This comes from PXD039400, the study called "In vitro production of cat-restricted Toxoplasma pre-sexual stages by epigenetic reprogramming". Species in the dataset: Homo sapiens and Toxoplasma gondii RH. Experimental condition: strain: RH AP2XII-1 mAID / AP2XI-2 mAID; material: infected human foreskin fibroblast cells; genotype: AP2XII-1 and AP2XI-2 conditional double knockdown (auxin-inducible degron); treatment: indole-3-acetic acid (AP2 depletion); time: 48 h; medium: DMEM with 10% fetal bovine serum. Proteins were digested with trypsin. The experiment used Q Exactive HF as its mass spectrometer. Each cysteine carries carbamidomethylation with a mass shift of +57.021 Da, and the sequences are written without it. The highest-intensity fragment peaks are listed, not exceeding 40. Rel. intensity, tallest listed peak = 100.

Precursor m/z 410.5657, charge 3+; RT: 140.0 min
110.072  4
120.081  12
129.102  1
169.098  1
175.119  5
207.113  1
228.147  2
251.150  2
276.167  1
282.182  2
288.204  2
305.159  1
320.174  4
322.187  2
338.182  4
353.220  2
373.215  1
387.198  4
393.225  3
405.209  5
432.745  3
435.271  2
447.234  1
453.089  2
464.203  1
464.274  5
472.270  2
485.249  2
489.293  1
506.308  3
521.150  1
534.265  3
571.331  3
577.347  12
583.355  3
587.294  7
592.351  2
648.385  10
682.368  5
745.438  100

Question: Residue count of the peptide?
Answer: The peptide is 11 residues long.

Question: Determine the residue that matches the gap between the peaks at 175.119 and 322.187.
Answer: With a residue mass of 147.068, phenylalanine (F) matches the gap of 147.068.

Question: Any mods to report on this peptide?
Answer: No.

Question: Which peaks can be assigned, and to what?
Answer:
immonium H 110.072
immonium F 120.081
internal PA 169.098
y1 175.119
a2 207.113
internal LH 251.150
internal PAL 282.182
y2-NH3 305.159
internal SLH-H2O 320.174
y2 322.187
internal SLH 338.182
internal PALA 353.220
y3 393.225
y4-NH3 447.234
b4 485.249
y5 577.347
y6 648.385
y7 745.438

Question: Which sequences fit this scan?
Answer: FSLHPALAAFR
P(correct): 99%